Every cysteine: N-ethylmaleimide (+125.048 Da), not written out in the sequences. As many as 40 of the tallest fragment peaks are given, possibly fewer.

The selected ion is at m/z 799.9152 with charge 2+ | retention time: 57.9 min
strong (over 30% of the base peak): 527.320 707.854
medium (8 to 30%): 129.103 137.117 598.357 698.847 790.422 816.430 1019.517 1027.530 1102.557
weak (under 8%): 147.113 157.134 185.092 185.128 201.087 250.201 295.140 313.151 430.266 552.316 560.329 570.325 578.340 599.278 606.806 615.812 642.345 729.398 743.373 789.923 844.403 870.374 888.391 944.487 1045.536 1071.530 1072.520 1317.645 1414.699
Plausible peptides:
#1 LAPSQGTQSMAPPSVK (confidence 0.99)
Modified residues: none; Chemical formula: C68H115N19O23S; Precursor mass error: +1.5 ppm
Annotated peaks: y1 = 147.113, y4 = 430.266, y5 = 527.320, y6 = 598.357, y7 = 729.398, y8 = 816.430, y9 = 944.487, y10 = 1045.536, y11 = 1102.557, y12^2+ = 615.812, y13 = 1317.645, y14 = 1414.699, y14^2+ = 707.854, y15^2+ = 743.373, b2 = 185.128, b11 = 1072.520, y1-H2O = 129.103, y10-H2O = 1027.530, y12-H2O^2+ = 606.806, y14-H2O^2+ = 698.847, a2 = 157.134, int. PS = 185.092, int. PSQ-H2O = 295.140, int. PSQ = 313.151, int. PSQGTQ = 599.278

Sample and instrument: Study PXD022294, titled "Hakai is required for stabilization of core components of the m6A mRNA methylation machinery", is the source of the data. The biological material was derived from Drosophila melanogaster. Recorded for this sample: strain: S2R+; material: cells; silac mix: Hakai knockdown (heavy) vs lacZ control knockdown (light), forward. Proteins were proteolysed with trypsin. Instrument = Q Exactive Plus; fragmentation = HCD.